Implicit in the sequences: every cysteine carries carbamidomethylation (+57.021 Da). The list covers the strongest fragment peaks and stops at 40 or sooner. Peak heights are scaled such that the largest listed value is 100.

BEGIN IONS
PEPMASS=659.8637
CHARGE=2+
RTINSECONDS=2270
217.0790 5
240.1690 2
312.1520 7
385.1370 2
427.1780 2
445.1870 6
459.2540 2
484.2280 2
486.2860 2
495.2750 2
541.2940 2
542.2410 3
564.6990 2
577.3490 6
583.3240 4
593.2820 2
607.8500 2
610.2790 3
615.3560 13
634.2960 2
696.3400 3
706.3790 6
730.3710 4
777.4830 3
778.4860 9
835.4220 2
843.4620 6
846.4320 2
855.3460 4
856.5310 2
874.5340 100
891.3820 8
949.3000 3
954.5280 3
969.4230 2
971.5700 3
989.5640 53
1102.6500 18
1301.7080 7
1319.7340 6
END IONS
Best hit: DTLDPSIAVFIK, 90%
Theoretical neutral mass: 1317.7180 Da
Mass error: -3.9 ppm
Explained intensity: 65%
Cleavages seen: 4 of 11
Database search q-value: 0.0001
Organism: Periconia digitata
Measured neutral mass: 1317.713 Da
Order taken from the database: D1-T2, S6-K12
Ion assignments:
777.4830 y7
874.5340 y8
989.5640 y9
495.2750 y9^2
1102.6500 y10
217.0790 b2
445.1870 b4
542.2410 b5
856.5310 y8-H2O
971.5700 y9-H2O
486.2860 y9-H2O^2
312.1520 b3-H2O
427.1780 b4-H2O

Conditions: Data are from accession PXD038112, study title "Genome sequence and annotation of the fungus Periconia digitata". Sample from Periconia digitata. Experimental condition: strain: Y3 (CNCM I-4278); material: mycelium. The protein sample was treated with trypsin for digestion. Run on timsTOF Pro.